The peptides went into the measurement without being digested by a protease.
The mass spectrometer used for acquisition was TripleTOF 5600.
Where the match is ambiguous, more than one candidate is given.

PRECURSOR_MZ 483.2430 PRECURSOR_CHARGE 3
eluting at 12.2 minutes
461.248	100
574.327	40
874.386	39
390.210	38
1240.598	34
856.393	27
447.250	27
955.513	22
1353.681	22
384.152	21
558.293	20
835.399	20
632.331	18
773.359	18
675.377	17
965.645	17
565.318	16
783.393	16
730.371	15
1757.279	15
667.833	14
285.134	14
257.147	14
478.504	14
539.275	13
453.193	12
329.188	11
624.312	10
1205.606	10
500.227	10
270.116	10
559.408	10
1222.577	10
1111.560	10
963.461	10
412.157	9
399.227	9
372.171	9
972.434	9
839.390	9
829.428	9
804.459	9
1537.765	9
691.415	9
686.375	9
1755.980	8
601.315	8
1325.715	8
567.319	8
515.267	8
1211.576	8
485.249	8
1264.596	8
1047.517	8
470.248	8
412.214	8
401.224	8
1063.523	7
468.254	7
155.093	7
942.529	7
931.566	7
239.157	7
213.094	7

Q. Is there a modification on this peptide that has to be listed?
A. The answer is no.

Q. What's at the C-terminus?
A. Residue: arginine (R).

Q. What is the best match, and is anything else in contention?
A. LSFHQGCTIASQR [99%]

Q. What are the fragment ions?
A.
mz,ion
390.210,y3
461.248,y4
574.327,y5
675.377,y6
835.399,y8
963.461,y9
624.312,y11(2+)
667.833,y12(2+)
485.249,b4
773.359,b7
874.386,b8
329.188,y6-H2O(2+)
856.393,b8-H2O
372.171,int(SFH)
500.227,int(SFHQ)

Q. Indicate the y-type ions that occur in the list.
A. y3, y4, y5, y6, y8, y9, y11 and y12.

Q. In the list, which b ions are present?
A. b4, b7 and b8.

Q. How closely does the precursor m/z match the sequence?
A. Calc. m/z 483.2419, error +2.3 ppm.

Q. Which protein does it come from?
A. CD70 antigen (CD70, P32970), residues 145 to 157.